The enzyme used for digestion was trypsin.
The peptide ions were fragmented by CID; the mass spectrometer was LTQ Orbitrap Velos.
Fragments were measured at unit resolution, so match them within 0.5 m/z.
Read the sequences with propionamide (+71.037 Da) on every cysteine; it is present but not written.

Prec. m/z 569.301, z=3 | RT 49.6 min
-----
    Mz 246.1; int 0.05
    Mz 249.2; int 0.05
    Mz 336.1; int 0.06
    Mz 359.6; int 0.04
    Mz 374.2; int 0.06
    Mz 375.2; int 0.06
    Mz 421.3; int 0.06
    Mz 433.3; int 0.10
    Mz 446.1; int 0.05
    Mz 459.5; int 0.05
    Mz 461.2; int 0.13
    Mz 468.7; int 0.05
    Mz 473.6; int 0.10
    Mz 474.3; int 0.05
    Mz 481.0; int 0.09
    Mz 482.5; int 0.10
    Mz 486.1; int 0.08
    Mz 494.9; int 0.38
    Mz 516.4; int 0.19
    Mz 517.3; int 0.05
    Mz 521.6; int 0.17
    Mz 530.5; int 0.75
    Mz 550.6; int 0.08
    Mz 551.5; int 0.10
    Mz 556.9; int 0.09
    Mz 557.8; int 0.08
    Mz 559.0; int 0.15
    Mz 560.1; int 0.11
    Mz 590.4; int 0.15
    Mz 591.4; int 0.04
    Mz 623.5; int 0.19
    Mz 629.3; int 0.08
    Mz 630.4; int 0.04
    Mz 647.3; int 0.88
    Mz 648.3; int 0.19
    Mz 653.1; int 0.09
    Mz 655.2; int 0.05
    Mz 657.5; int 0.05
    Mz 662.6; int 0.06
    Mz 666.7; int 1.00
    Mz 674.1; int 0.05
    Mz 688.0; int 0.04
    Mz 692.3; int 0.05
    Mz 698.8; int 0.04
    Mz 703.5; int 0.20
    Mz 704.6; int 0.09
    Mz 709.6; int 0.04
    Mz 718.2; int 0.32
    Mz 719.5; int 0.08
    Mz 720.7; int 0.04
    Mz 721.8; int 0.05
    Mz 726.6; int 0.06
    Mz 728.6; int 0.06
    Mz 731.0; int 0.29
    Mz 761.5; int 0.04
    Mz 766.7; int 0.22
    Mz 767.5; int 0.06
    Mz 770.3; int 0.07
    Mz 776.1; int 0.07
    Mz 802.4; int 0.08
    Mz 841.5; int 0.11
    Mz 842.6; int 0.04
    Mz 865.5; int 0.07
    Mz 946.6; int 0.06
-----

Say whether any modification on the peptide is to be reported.
No, nothing to report.

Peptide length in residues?
Number of residues: 16.

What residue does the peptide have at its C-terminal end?
Arginine (R)

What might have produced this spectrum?
1. TEKNLLAAFAGESQAR (almost certain, 99%)

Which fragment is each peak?
246.1 = y2, 374.2 = y3, 421.3 = b8²⁺, 433.3 = y8²⁺, 461.2 = y4, 494.9 = b9²⁺, 530.5 = b10²⁺, 559.0 = b11²⁺, 590.4 = y5, 591.4 = y5 iso1, 623.5 = b12²⁺, 629.3 = y6-H2O, 630.4 = y6-H2O iso1, 647.3 = y6, 648.3 = y6 iso1, 666.7 = b13²⁺, 731.0 = b14²⁺, 766.7 = b15²⁺, 841.5 = b8, 842.6 = b8 iso1, 865.5 = y8

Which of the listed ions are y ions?
y2, y3, y4, y5, y6 and y8.